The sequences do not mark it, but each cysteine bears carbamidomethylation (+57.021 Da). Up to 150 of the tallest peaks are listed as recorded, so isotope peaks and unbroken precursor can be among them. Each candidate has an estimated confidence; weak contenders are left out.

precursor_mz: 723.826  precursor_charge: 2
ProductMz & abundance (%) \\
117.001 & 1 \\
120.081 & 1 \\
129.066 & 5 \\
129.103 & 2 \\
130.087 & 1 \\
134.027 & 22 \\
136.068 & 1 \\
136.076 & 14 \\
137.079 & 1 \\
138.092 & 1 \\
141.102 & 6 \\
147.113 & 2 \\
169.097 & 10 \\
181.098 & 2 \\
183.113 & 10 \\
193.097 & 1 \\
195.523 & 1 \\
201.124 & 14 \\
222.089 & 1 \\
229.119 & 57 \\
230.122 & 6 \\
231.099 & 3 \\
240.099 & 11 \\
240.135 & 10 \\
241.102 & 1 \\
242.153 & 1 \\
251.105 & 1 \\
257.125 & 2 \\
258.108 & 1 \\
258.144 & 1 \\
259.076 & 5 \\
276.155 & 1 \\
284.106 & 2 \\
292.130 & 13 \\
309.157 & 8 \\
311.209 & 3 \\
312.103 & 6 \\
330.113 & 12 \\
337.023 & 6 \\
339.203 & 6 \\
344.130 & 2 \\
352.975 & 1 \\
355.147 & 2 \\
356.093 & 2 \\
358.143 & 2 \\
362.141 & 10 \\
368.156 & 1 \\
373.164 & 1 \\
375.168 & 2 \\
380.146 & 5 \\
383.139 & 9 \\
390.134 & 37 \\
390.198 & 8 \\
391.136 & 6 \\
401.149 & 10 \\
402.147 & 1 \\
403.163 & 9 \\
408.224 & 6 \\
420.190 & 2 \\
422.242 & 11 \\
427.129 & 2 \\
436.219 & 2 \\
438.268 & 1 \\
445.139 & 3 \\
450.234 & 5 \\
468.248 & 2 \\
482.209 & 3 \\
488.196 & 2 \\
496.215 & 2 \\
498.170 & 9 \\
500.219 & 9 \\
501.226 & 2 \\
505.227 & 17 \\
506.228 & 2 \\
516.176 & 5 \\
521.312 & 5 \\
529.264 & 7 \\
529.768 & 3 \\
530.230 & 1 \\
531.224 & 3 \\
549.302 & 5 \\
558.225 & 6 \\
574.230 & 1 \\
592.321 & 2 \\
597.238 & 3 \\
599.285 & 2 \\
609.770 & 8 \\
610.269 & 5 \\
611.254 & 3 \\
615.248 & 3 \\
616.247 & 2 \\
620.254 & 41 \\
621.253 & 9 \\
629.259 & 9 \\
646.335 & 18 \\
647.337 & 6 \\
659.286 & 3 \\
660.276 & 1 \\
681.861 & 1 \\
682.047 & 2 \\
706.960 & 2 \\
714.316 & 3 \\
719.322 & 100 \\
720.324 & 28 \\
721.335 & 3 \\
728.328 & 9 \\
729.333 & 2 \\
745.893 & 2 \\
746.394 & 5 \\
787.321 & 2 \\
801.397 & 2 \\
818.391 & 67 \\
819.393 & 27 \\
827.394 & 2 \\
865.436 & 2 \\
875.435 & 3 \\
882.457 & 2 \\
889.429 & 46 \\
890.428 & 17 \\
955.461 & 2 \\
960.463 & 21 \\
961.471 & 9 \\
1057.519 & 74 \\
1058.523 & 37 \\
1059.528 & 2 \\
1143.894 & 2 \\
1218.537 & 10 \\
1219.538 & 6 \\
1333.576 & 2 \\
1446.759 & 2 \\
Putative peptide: LDCPAAVVDDNEK isolated at M+1 (confidence 90%)
Molecular formula: C59H96N16O24S; Calculated mass: 1444.6504 Da; Explained intensity: 58%; Bonds covered: 11 of 12; Source protein: Nuclear receptor-interacting protein 3 (NRIP3, Q9NQ35); Organism: Homo sapiens; Neutral mass: 1445.637 Da (M+1 peak)
Explained peaks:
| m/z | ion |
|---|---|
| 147.11 | y1 |
| 276.16 | y2 |
| 390.20 | y3 |
| 505.23 | y4 |
| 620.25 | y5 |
| 719.32 | y6 |
| 818.39 | y7 |
| 889.43 | y8 |
| 960.46 | y9 |
| 1057.52 | y10 |
| 529.26 | y10 2+ |
| 229.12 | b2 |
| 129.10 | y1-H2O |
| 130.09 | y1-NH3 |
| 258.14 | y2-H2O |
| 488.20 | y4-NH3 |
| 201.12 | a2 |
| 141.10 | internal-PA-CO |
| 169.10 | internal-PA |
| 240.14 | internal-PAA |
| 242.15 | internal-AAV |
| 339.20 | internal-PAAV |
| 230.12 | b2 M+1 |
| 506.23 | y4 M+1 |
| 529.77 | y10 2+ M+1 |
| 621.25 | y5 M+1 |
| 720.32 | y6 M+1 |
| 819.39 | y7 M+1 |
| 890.43 | y8 M+1 |
| 961.47 | y9 M+1 |
| 1058.52 | y10 M+1 |
| 1059.53 | y10 M+2 |

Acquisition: The sample was prepared from Homo sapiens. The peptides result from digestion with trypsin. Tandem mass spectra were obtained by HCD.